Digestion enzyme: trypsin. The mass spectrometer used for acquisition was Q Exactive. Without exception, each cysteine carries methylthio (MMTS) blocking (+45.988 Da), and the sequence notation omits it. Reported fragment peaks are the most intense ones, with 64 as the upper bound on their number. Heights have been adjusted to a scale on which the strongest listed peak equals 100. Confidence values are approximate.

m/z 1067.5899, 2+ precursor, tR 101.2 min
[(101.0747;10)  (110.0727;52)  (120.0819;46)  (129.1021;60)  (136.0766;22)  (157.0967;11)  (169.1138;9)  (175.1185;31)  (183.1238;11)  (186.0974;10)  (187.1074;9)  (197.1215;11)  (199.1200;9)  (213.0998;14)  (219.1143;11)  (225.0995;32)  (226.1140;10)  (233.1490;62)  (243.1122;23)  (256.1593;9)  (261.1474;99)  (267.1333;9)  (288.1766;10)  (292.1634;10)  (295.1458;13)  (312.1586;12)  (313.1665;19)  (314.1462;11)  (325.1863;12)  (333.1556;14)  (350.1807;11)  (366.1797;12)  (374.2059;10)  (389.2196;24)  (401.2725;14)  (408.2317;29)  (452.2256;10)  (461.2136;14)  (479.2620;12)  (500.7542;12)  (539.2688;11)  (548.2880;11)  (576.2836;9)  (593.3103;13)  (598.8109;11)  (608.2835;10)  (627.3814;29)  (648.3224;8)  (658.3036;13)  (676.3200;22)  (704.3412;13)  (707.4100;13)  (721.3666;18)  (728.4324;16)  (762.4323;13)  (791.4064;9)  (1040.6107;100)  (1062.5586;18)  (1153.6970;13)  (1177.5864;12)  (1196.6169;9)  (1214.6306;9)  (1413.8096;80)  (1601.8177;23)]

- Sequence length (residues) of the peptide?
  Its length is 18 residues.

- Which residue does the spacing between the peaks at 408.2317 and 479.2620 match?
  The spacing of 71.0303 matches alanine (A), whose residue mass is 71.0371.

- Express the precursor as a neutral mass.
  That works out to 2133.165 Da: (m/z − 1.00728) × 2.

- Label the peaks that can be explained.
  1040.6107 is y9+, 1413.8096 is y12+, 120.0819 is imm F, 175.1185 is y1+, 408.2317 is b3+, 627.3814 is y5+, 136.0766 is imm Y, 721.3666 is b6+, 728.4324 is y6+, 333.1556 is int. FAN, 461.2136 is int. FANQ, 707.4100 is y12++, 1153.6970 is y10+, 762.4323 is y13-H2O++, 593.3103 is b5+, 704.3412 is b6-NH3+, 479.2620 is b4+, 366.1797 is int. FFA, 314.1462 is int. ANQ, 374.2059 is int. PYL, 576.2836 is b5-NH3+

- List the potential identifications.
  IFFANQPYLPSKTPELLR (0.99)
Probable co-eluting peptide: HSVGASHPVQLTPYKPDVLDASILWTESR (3+, m/z 1068.55): 225.0995 is b2+, 452.2256 is b5+, 676.3200 is b7+, 791.4064 is y6+, 1062.5586 is y9+, 1177.5864 is y10+, 1214.6306 is b12+, 1601.8177 is y14+